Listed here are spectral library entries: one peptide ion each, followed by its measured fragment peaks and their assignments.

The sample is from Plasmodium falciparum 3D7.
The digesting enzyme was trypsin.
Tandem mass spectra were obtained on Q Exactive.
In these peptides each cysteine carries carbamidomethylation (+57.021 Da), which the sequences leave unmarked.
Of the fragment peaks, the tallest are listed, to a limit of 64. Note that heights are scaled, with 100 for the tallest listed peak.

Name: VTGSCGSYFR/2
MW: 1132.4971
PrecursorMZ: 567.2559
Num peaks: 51
120.080 2 immonium F
126.091 1
128.107 11
130.087 3
133.043 3 immonium C(cam)
136.076 3 immonium Y
138.092 2
147.113 4
151.841 1
151.895 1
155.299 1
159.077 4 int(TG)
166.271 1
173.128 24 a2
175.119 12 y1
183.113 2 b2-H2O
186.476 1
197.166 1
199.179 1
201.124 21 b2
218.983 2
225.054 2
226.118 2
240.134 8 b3-H2O
242.186 2
257.197 29
261.156 3
268.173 2
277.157 2
287.079 2
305.161 2 y2-NH3
322.187 4 y2
345.229 4
389.148 7
389.214 3
395.169 5 y6 2+
458.187 4
476.481 3
485.250 3 y3
503.229 3
508.718 4 y9-H2O 2+
572.283 5 y4
629.304 40 y5
701.998 3
789.331 32 y6
876.370 12 y7
890.441 9
933.387 100 y8
1034.434 26 y9
1131.617 27
1133.634 3
ID confidence: secure, 99%

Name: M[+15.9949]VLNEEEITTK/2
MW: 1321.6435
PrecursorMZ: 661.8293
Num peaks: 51
127.087 4
129.102 4 y1-H2O
130.032 2
130.086 2 y1-NH3
138.091 2
147.113 6 y1
155.118 23
183.113 6 b2-CH4SO
202.090 1
219.116 100 a2
223.144 2
226.083 1 int(NE-H2O)
228.134 2 int(LN)
244.092 4 int(NE)
247.111 35 b2
248.161 5 y2
268.165 3
278.186 2
296.196 12 b3-CH4SO
342.186 2 b3-H2O
349.208 25 y3
360.194 31 b3
370.122 1 int(EEE-H2O)
373.133 1 int(NEE)
388.133 1 int(EEE)
460.642 1
462.293 9 y4
474.237 2 b4
485.153 2
486.224 1
502.178 6 int(NEEE)
571.250 2
573.219 2
573.327 1 y5-H2O
574.193 3
584.794 2
585.281 1
591.220 20
591.332 7 y5
598.240 2
621.816 1
720.373 11 y6
818.451 2
831.407 2 y7-H2O
849.416 15 y7
946.438 7 y8-NH3
963.461 58 y8
964.255 2
1076.545 67 y9
1185.595 33
1258.646 8
ID confidence: secure, 99%